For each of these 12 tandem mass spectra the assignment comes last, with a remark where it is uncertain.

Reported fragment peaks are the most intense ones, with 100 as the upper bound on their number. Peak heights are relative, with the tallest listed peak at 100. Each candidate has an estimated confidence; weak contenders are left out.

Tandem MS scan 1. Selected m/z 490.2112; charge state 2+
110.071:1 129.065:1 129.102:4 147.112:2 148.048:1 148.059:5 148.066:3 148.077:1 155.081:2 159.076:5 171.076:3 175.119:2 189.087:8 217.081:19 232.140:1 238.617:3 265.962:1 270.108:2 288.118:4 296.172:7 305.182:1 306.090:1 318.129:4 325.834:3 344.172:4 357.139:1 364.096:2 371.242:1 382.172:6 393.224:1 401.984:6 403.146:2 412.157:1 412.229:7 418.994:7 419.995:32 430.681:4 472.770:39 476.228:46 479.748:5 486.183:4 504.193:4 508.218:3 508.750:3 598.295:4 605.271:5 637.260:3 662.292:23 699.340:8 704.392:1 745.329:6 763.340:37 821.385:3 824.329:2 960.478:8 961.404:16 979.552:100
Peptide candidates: {"TDTGEPM(+15.99)GR": "99%"}
Modified residues: oxidation on M7 | Intensity explained: 41% | Bond coverage: 6 of 8 | Order not shown by the fragments: T1-D2, P6-M7
Labelled peaks:
175.119 → y(1)
232.140 → y(2)
476.228 → y(4)
238.617 → y(4)(2+)
605.271 → y(5)
662.292 → y(6)
763.340 → y(7)
382.172 → y(7)(2+)
217.081 → b(2)
318.129 → b(3)
504.193 → b(5)
412.229 → y(4)-64
598.295 → y(6)-64
699.340 → y(7)-64
745.329 → y(7)-18
430.681 → y(8)-18(2+)
357.139 → b(4)-18
486.183 → b(5)-18
189.087 → a(2)
270.108 → int(TGE-18)
288.118 → int(TGE)
403.146 → int(DTGE)

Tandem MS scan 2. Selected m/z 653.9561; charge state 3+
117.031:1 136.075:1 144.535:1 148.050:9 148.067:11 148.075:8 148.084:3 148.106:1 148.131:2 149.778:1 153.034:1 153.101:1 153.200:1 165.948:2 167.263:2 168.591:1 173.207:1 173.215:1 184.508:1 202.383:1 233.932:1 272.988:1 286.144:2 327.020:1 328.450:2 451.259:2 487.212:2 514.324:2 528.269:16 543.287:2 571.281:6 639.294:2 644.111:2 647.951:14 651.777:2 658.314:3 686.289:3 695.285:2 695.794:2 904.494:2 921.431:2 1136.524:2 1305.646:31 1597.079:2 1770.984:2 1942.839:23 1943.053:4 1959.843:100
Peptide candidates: {"(-17.03)-QGSESIEFEGTPGDSTAHK": "60%", "something else": "40%"}
Labelled peaks:
543.287 → y(5)
658.314 → y(6)
647.951 → precursor-18(3+)

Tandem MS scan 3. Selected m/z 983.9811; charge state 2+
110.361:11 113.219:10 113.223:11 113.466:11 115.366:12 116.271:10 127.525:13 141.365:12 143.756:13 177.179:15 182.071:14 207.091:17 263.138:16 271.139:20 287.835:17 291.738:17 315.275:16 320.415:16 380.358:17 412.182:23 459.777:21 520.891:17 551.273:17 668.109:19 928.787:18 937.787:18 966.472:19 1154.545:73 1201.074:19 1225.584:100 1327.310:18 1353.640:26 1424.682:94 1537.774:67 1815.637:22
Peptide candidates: {"DNSIIAQATSAAEAFC(+57.02)AVK": "90%"}
Modified residues: carbamidomethylation on C16 | Intensity explained: 50% | Bond coverage: 6 of 18 | Order not shown by the fragments: D1-I4, T9-S10, A11-K19
Labelled peaks:
966.472 → y(9)
1154.545 → y(11)
1225.584 → y(12)
1353.640 → y(13)
1424.682 → y(14)
1537.774 → y(15)
412.182 → b(4)-18
271.139 → int(AQA)

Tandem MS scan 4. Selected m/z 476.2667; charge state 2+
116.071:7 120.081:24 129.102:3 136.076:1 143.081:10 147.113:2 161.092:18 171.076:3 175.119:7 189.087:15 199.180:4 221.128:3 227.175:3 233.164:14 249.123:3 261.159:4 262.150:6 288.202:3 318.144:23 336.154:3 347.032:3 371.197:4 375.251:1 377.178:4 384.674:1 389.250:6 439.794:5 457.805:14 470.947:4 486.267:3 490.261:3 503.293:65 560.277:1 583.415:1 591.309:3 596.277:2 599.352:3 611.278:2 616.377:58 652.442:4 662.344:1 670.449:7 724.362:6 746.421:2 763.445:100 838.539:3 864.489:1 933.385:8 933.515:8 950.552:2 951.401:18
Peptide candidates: {"STFINTLR": "99%"}
Modified residues: none | Intensity explained: 72% | Bond coverage: 7 of 7 | Order not shown by the fragments: none
Labelled peaks:
175.119 → y(1)
288.202 → y(2)
389.250 → y(3)
503.293 → y(4)
616.377 → y(5)
763.445 → y(6)
864.489 → y(7)
189.087 → b(2)
336.154 → b(3)
486.267 → y(4)-17
599.352 → y(5)-17
746.421 → y(6)-17
171.076 → b(2)-18
318.144 → b(3)-18
161.092 → a(2)
221.128 → int(TF-28)
233.164 → int(FI-28)
249.123 → int(TF)
261.159 → int(FI)
120.081 → immonium F

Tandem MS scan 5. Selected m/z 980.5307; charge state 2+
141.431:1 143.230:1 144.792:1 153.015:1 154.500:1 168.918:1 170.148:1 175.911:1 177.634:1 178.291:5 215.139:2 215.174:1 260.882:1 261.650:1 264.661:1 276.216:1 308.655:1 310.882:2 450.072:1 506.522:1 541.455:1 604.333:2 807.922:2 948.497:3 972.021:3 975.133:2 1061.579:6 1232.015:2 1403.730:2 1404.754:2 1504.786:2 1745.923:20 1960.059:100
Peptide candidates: {"TILQTDQVLTDKEIQSK": "90%"}
Modified residues: none | Intensity explained: 80% | Bond coverage: 6 of 16 | Order not shown by the fragments: T1-I2, L3-Q4, D6-V8, T10-K12, E13-K17
Labelled peaks:
604.333 → y(5)
948.497 → y(8)
1061.579 → y(9)
1403.730 → y(12)
1504.786 → y(13)
1745.923 → y(15)
215.139 → b(2)
807.922 → y(14)-18(2+)
972.021 → precursor-17(2+)
1960.059 → precursor

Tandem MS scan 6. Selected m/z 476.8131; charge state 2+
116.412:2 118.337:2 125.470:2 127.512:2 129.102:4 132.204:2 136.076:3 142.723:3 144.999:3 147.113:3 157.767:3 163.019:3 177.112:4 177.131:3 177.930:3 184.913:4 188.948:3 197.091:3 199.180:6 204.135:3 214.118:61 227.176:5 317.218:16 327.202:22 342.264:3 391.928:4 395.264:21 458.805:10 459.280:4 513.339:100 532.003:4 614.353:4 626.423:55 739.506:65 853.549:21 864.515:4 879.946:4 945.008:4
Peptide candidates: {"VNIIPVIGK": "99%"}
Modified residues: none | Intensity explained: 78% | Bond coverage: 7 of 8 | Order not shown by the fragments: P5-V6
Labelled peaks:
147.113 → y(1)
204.135 → y(2)
317.218 → y(3)
513.339 → y(5)
626.423 → y(6)
739.506 → y(7)
853.549 → y(8)
214.118 → b(2)
327.202 → b(3)
129.102 → y(1)-18
197.091 → b(2)-17
199.180 → int(II-28)
227.176 → int(II)

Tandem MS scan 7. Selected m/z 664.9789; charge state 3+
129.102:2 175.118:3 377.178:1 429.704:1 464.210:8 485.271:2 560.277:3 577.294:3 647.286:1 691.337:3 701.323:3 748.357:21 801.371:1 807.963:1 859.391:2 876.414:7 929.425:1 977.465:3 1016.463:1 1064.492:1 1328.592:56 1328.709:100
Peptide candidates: {"NKEINSDQSTQGNISSDR": "99%"}
Modified residues: none | Intensity explained: 26% | Bond coverage: 11 of 17 | Order not shown by the fragments: N1-I4, N5-D7, S16-D17
Labelled peaks:
175.118 → y(1)
377.178 → y(3)
464.210 → y(4)
577.294 → y(5)
691.337 → y(6)
748.357 → y(7)
876.414 → y(8)
977.465 → y(9)
1064.492 → y(10)
485.271 → b(4)
801.371 → b(7)
929.425 → b(8)
1016.463 → b(9)
859.391 → y(8)-17
429.704 → y(8)-18(2+)

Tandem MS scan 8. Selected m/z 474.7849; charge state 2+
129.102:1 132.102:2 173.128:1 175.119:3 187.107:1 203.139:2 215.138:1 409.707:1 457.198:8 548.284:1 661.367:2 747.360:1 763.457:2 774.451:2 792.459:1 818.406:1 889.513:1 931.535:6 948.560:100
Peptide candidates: {"RVYEILR": "90%"}
Modified residues: none | Intensity explained: 80% | Bond coverage: 4 of 6 | Order not shown by the fragments: V2-E4
Labelled peaks:
175.119 → y(1)
792.459 → y(6)
548.284 → b(4)
661.367 → b(5)
774.451 → b(6)
948.560 → precursor

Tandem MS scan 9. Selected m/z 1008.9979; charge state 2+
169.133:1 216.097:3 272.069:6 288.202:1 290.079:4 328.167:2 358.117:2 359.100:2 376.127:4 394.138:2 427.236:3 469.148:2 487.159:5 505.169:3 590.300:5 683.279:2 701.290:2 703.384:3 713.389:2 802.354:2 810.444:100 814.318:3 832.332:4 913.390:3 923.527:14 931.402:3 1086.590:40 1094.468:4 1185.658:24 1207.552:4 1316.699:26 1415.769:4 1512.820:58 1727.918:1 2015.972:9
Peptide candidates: {"EC(+57.02)SQPVMVYIPPQAELR": "99%"}
Modified residues: carbamidomethylation on C2 | Intensity explained: 96% | Bond coverage: 10 of 16 | Order not shown by the fragments: E1-C2, S3-Q4, P12-E15, L16-R17
Labelled peaks:
288.202 → y(2)
713.389 → y(6)
810.444 → y(7)
923.527 → y(8)
1086.590 → y(9)
1185.658 → y(10)
1316.699 → y(11)
1415.769 → y(12)
1512.820 → y(13)
1727.918 → y(15)
290.079 → b(2)
505.169 → b(4)
701.290 → b(6)
832.332 → b(7)
931.402 → b(8)
1094.468 → b(9)
1207.552 → b(10)
272.069 → b(2)-18
359.100 → b(3)-18
487.159 → b(4)-18
683.279 → b(6)-18
814.318 → b(7)-18
913.390 → b(8)-18
216.097 → int(SQ)
328.167 → int(PVM)
358.117 → int(C(+57.02)SQ-18)
376.127 → int(C(+57.02)SQ)
427.236 → int(PVMV)
590.300 → int(PVMVY)
703.384 → int(PVMVYI)

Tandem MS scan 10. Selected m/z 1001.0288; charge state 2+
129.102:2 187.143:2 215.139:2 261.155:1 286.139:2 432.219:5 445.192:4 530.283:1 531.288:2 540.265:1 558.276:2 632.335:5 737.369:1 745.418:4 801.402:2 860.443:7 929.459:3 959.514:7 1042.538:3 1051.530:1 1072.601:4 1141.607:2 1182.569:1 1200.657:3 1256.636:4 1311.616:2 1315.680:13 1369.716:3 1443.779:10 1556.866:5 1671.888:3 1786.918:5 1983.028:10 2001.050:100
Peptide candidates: no reliable match

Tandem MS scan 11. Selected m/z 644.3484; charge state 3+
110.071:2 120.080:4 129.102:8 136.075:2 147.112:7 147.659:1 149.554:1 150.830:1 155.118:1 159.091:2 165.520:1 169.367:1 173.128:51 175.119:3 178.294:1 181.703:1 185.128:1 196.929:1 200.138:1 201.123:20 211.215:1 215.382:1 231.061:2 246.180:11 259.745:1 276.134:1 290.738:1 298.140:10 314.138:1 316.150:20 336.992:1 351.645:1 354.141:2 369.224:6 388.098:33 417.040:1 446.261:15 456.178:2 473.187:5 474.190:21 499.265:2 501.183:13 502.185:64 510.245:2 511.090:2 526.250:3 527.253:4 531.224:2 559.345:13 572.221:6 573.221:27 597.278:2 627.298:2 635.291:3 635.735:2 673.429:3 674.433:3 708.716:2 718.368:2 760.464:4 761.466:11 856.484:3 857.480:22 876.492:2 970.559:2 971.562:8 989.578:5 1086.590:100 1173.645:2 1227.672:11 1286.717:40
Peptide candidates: unidentified

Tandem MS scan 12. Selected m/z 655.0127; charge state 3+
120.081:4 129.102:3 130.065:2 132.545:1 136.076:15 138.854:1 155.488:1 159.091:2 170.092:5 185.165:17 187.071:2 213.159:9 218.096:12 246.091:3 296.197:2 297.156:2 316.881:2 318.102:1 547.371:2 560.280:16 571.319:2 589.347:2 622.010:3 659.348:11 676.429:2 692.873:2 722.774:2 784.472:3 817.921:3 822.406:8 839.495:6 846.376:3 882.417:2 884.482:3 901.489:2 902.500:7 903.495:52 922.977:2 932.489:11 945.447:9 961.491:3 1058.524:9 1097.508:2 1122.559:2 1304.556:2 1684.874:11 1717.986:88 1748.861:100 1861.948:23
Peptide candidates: not identified

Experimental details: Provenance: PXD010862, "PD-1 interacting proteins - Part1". The sample analysed here came from Mus musculus. The study identifies proteins interacting with the coinhibitory receptor PD-1 in primary mouse CD4+ effector T cells by affinity purification of endogenously Twin-Strep-tagged PD-1 followed by mass spectrometry. Cells from PD-1-OST knock-in mice and from wild-type control mice were left unstimulated or treated with pervanadate for 2, 5 or 15 min, in three independent biological replicates. Short-term expanded CD4+ T cells were lysed in n-dodecyl-β-maltoside buffer. Affinity purification was on Strep-Tactin beads with D-biotin elution, then tryptic digestion. Analysis was on an Orbitrap Fusion Lumos using DDA HCD for the spectral library and SWATH-MS for quantification. The proteins were cleaved with trypsin. The peptides were measured on Orbitrap Fusion Lumos. The peak lists were processed by MaxQuant, which moves fragments of known charge to their 1+ m/z.